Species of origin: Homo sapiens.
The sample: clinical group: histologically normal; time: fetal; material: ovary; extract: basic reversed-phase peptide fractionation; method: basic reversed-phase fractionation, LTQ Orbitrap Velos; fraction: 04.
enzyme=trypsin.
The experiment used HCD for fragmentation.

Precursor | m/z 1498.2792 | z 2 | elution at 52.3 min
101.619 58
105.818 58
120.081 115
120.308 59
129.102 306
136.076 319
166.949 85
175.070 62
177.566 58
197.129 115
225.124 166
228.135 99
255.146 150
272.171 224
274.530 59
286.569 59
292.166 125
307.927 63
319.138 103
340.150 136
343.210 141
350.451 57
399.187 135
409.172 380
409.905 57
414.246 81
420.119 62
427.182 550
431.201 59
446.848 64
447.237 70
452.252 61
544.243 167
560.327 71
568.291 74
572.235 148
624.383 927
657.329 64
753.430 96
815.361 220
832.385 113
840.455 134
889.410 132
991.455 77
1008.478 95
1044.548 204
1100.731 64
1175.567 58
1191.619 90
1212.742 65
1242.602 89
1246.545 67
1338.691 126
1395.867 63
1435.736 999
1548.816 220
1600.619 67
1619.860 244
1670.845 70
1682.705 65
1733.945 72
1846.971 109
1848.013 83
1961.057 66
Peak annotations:
272.17 → y2 +PR
343.21 → y3 +A
414.25 → y4 +A
624.38 → y6 +PL
753.43 → y7 +E
840.46 → y8 +S
1044.55 → y10 +GF
1191.62 → y11 +F
1338.69 → y12 +F
1435.74 → y13 +P
1548.82 → y14 +L
1619.86 → y15 +A
1846.97 → y17 +NL
225.12 → b2 +(pyro)-QL
340.15 → b3 +D
427.18 → b4 +S
832.39 → b7 +YKN
889.41 → b8 +G
255.15 → y2-NH3
409.17 → b4-H2O
572.24 → b5-H2O
815.36 → b7-NH3
197.13 → a2
399.19 → a4
228.14 → LN internal
292.17 → YK internal
319.14 → NGF internal
447.24 → KNGF internal
120.08 → imm. F
136.08 → imm. Y
Candidate: (pyro)-QLDSYKNGFLNLALPFFGFSEPLAAPR, probability 99%
Modifications: cyclisation to pyroglutamate on the N-terminus | Elemental formula: C143H207N33O38 | Bond coverage: 18 of 26 | Neutral mass: 2994.544 Da